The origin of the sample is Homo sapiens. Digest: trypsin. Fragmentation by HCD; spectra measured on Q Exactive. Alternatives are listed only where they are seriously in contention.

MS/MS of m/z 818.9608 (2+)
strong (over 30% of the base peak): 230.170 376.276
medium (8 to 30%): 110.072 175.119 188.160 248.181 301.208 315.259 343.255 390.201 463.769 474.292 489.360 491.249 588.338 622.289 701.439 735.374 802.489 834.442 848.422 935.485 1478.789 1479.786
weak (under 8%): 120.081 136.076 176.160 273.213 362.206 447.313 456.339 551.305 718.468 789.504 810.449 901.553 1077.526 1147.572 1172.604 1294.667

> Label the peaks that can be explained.
376.276,y1 +K[TMT6plex]
447.313,y2 +A
718.468,y5 +GTL
789.504,y6 +A
1294.667,y10
343.255,b1 +[TMT6plex]-I
474.292,b2 +M
588.338,b3 +N
848.422,b5 +ME
1077.526,b8 +AGT
701.439,y5-NH3
1172.604,b9-H2O
315.259,a1
810.449,parent-NH3++
230.170,tag ion

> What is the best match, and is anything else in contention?
  [TMT6plex]-IMNMEAGTLAK[TMT6plex] 0.98
Likely also present: [TMT6plex]-C[Carbamidomethyl]TMLVTPDLK[TMT6plex], 2+, precursor 818.46. Ions: y2 489.360, b2 491.249, b3 622.289, b4 735.374, y5 802.489, b5 834.442, y6 901.553, b6 935.485, b8 1147.572